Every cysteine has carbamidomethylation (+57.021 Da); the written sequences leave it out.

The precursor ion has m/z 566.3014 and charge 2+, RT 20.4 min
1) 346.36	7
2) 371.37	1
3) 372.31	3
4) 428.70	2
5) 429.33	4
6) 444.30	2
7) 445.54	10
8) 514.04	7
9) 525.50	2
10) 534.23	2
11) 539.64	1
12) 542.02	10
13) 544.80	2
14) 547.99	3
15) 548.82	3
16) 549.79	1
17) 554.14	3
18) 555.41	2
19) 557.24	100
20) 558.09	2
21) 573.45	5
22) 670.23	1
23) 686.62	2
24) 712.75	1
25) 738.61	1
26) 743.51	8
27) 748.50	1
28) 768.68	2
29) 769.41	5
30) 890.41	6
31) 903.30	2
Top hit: QIM[Oxidation]GIQVGNR
Probability correct: 0.99
Modified residues: oxidation on M3 | Chemical formula: C46H82N16O15S | Theoretical neutral mass: 1130.5866 Da | Bond coverage: 6 of 9 | Measured neutral mass: 1130.588 Da | Residues the ladder does not order: Q1-I2, G8-R10
Identified fragments: y3 (346.36), b4-NH3 (429.33), y4 (445.54), y5-H2O (555.41), precursor-H2O 2+ (557.24), y5 (573.45), y6 (686.62), y7 (743.51), b7-NH3 (769.41), y8 (890.41)

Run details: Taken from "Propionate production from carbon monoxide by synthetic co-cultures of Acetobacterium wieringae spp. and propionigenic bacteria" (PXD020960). Organisms in this study: Acetobacterium wieringae and Anaerotignum neopropionicum DSM 3847. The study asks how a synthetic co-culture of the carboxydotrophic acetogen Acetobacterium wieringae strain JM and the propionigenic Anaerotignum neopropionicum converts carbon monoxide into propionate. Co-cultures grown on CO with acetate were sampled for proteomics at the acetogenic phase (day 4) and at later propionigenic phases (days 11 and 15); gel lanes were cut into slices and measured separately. Experimental condition: strain: Acetobacterium wieringae strain JM + Anaerotignum neopropionicum DSM 3847; material: cell pellet; treatment: carbon monoxide with 20 mM acetate; medium: basal medium with 1 mM formate, 0.1 g/L yeast extract, 20 mM acetate, CO/N2/CO2 (50:30:20) headspace; time: day 15; extract: SDS lysate, in-gel trypsin digest; fraction: gel slice 2. Digestion protease: trypsin. The instrument in this experiment was LTQ Orbitrap; ions were fragmented by CID. Fragments were measured at unit resolution, so match them within 0.5 m/z.